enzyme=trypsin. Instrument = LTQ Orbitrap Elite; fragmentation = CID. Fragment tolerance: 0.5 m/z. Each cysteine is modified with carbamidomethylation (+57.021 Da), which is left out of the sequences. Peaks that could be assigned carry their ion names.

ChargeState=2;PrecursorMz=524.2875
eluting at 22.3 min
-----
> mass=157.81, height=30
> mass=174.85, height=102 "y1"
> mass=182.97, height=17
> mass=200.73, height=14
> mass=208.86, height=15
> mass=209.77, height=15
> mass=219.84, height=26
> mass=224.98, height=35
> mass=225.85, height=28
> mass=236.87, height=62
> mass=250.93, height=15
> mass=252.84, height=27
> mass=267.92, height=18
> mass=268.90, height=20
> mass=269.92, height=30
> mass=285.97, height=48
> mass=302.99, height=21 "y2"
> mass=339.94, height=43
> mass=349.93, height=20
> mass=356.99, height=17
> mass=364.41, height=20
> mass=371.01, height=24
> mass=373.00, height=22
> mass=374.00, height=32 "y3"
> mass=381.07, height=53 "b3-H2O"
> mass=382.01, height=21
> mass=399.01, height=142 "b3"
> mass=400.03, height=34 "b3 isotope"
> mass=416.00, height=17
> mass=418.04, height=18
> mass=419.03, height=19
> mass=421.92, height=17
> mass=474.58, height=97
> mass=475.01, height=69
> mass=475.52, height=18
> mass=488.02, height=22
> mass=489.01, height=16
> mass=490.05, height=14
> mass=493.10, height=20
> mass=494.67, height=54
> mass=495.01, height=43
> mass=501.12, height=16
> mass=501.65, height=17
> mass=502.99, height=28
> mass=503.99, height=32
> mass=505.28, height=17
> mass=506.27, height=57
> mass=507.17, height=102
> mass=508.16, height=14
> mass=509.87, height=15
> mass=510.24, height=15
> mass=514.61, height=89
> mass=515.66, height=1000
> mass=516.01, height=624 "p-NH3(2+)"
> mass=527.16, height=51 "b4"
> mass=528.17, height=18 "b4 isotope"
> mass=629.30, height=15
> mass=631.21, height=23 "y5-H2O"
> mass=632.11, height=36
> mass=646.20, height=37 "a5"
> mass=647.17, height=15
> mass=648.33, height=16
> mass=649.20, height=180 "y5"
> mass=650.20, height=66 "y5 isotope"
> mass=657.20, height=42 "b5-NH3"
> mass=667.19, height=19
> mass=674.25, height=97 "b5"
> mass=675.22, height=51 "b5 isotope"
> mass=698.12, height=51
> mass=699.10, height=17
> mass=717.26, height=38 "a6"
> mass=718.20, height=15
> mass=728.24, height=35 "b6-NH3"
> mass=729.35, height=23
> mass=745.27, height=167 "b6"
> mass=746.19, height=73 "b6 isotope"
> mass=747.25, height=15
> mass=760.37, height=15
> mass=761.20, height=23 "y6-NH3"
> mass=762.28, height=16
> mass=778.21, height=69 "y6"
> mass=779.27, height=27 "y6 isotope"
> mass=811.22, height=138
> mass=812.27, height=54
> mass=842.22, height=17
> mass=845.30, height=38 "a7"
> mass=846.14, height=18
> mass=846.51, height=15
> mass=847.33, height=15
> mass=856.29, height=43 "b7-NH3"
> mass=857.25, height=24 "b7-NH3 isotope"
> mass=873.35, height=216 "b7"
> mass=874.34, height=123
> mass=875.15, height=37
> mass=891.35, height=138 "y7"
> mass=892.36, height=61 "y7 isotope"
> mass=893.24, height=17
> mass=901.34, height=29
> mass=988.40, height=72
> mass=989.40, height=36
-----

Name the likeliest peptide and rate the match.
RLEQFAQR
Confidence: 99%
Alternative assignments: none

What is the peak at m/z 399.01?
m/z 399.01 is identified as b3, representing the first 3 residues (RLE), charge 1+.

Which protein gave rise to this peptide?
Glycosyltransferase (BMW22_17550, A0A1L3ZBZ7, Rhizobium leguminosarum), residues 386 to 393; it is shared, with other genes numbering 2.

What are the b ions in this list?
b3, b4, b5, b6 and b7.

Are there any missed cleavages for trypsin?
missed=1; after R1.